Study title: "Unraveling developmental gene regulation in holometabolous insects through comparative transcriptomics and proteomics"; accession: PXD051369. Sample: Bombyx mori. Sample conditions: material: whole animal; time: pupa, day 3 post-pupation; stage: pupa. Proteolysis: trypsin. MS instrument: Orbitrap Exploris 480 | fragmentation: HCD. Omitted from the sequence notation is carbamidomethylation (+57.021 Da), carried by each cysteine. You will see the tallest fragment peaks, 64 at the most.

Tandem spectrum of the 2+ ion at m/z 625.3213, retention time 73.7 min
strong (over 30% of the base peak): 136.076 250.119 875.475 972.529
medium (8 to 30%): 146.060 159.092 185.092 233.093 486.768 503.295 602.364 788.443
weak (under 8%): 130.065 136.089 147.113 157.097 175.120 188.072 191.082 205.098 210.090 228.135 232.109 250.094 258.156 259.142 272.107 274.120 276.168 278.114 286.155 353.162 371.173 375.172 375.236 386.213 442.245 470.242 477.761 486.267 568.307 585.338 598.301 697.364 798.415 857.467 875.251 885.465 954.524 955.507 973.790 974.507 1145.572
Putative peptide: NYPSWVQVTR
Reliability: 0.99
PTMs: none | Intensity explained: 87% | Backbone bonds with an ion: 8 of 9 | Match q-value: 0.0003 | Protein match: Gelsolin-like domain-containing protein (A0A8R2HNI6) | Protein positions: 364-373 | Species: Bombyx mori | Order not fixed by the main ion series: N1-Y2
Ions assigned: 136.076 Y immonium, 157.097 int(PS-CO), 159.092 W immonium, 175.120 y1, 185.092 int(PS), 228.135 int(VQ), 250.119 a2, 258.156 y2-H2O, 259.142 y2-NH3, 274.120 int(SW), 276.168 y2, 278.114 b2, 286.155 int(WV), 353.162 int(PSW-H2O), 371.173 int(PSW), 375.236 y3, 386.213 y6-NH3++, 470.242 int(PSWV), 477.761 y8-H2O++, 486.267 y4-NH3, 486.768 y8++, 503.295 y4, 585.338 y5-NH3, 598.301 int(PSWVQ), 602.364 y5, 697.364 int(PSWVQV), 788.443 y6, 857.467 y7-H2O, 875.475 y7, 954.524 y8-H2O, 955.507 y8-NH3, 972.529 y8